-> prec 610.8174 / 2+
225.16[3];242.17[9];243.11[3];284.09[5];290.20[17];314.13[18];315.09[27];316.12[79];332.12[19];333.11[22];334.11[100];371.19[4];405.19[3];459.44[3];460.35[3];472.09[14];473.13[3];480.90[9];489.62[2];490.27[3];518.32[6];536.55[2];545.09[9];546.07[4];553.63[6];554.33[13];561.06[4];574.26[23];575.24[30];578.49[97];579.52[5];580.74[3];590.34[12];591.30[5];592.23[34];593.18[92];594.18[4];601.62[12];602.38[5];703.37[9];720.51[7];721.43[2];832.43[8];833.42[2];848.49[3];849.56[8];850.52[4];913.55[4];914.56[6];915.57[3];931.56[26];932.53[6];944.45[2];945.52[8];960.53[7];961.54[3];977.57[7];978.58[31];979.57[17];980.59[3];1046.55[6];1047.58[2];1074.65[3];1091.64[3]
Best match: LFQEIGKDDR
Probability: 90%
Calculated monoisotopic mass: 1219.6197 Da; Precursor mass error: +0.4 ppm; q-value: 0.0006; Protein: Serpin B12 (SERPINB12, Q96P63); Taxon: Homo sapiens; Neutral mass: 1219.620 Da; Termini: one end was not made by the enzyme; Residues whose order the peaks leave open: G6-K7
Assigned peaks:
- 931.56: b8
- 290.20: y2
- 554.33: y9(2+)
- 590.34: y5
- 601.62: p-18(2+)
- 703.37: y6
- 480.90: y8(2+)
- 832.43: y7
- 960.53: y8
- 932.53: b8+i
- 1046.55: b9
- 914.56: b8-17
- 518.32: b4
- 591.30: y5+i
- 913.55: b8-18
- 371.19: b3-18
- 405.19: y3
- 915.57: b8-17+i
- 961.54: y8+i
- 490.27: a4
- 833.42: y7+i
- 1047.58: b9+i

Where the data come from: Species: Homo sapiens. Recorded for this sample: method: Orbitrap Fusion Lumos, trypsin digest, CID. Proteins were cut into peptides with trypsin. Spectra were acquired by CID fragmentation. Fragment masses are of low resolution, good to about 0.5 m/z.